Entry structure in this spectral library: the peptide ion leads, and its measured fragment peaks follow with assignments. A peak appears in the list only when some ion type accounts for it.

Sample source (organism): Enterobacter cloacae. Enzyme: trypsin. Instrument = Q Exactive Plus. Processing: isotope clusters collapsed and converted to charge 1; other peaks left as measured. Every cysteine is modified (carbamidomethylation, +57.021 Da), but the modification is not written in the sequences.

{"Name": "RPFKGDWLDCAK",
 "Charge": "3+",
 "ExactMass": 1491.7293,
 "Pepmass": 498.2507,
 "mass": [120.081,129.103,130.087,133.043,147.113,159.092,218.151,254.162,378.181,401.231,493.208,529.324,568.338,586.351,606.293,683.360,701.376,775.345,792.370,859.459,887.457,964.416,1115.566,1492.738],
 "height": [0.09,1.00,0.17,0.07,0.22,0.42,0.08,0.09,0.20,0.12,0.41,0.09,0.07,0.07,0.39,0.11,0.54,0.07,0.22,0.39,0.08,0.10,0.17,0.91],
 "ann": ["immonium F","y1-H2O","y1-NH3","immonium C(cam)","y1","immonium W","y2","b2","y3","b3","y4","b4","b5-H2O","b5","y5","b6-H2O","b6","y6-NH3","y6","a7","b7","y8","b9","p"]}
ID confidence: 99%

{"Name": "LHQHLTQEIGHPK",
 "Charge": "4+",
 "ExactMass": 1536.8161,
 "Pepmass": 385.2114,
 "mass": [110.072,129.103,130.087,147.114,226.156,244.166,251.152,308.172,315.177,379.208,429.735,438.247,516.262,570.296,712.386,840.451,987.500],
 "height": [1.00,0.80,0.10,0.27,0.11,0.64,0.23,0.11,0.10,0.13,0.10,0.45,0.14,0.12,0.15,0.13,0.16],
 "ann": ["immonium H","y1-H2O","y1-NH3","y1","y2-H2O","y2","b2","internal-IGH","b5²⁺","b3","b7²⁺","y4","b4","b10-H2O²⁺","b6-H2O","b7-H2O","b8"]}
ID confidence: 99%

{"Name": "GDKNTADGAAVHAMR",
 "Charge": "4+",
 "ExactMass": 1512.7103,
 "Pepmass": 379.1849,
 "mass": [110.072,129.067,145.061,158.093,171.113,173.056,175.119,198.088,200.104,216.099,244.093,249.620,306.159,308.170,315.131,377.198,415.194,498.227,514.256,516.247,613.325,684.362,812.421,909.436,927.447],
 "height": [0.22,0.04,0.05,0.04,0.04,0.19,0.18,0.04,0.06,0.04,0.22,0.04,0.05,0.07,0.11,0.30,0.04,0.09,1.00,0.16,0.34,0.35,0.18,0.07,0.18],
 "ann": ["immonium H","internal-GA","a2","y1-NH3","internal-AV","b2","y1","internal-NT-H2O","internal-GAA","internal-NT","internal-ADG","b5-H2O²⁺","y2","internal-AVH","internal-ADGA","y3","b4","b5-H2O","y4","b5","y5","y6","y8","y9-H2O","y9"]}
ID confidence: 99%

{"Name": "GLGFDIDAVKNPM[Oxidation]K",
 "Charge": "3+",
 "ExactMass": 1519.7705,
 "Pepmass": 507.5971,
 "mass": [120.081,129.103,130.087,143.118,147.113,171.113,228.135,286.140,320.124,391.201,399.227,505.246,569.343,603.312,633.338,732.413,803.439,854.473,918.473,1031.557,1082.583,1146.584,1286.676,1350.675],
 "height": [0.37,0.27,0.08,1.00,0.15,0.26,0.06,0.13,0.26,0.16,0.07,0.07,0.05,0.17,0.14,0.06,0.10,0.14,0.25,0.08,0.06,0.10,0.12,0.17],
 "ann": ["immonium F","y1-H2O","y1-NH3","a2","y1","b2","b3","internal-DAV","internal-GFD","y3","internal-IDAV","y4","y5-CH4SO","b6","y5","y6","y7","y8-CH4SO","y8","y9","y10-CH4SO","y10","y12-CH4SO","y12"]}
ID confidence: 99%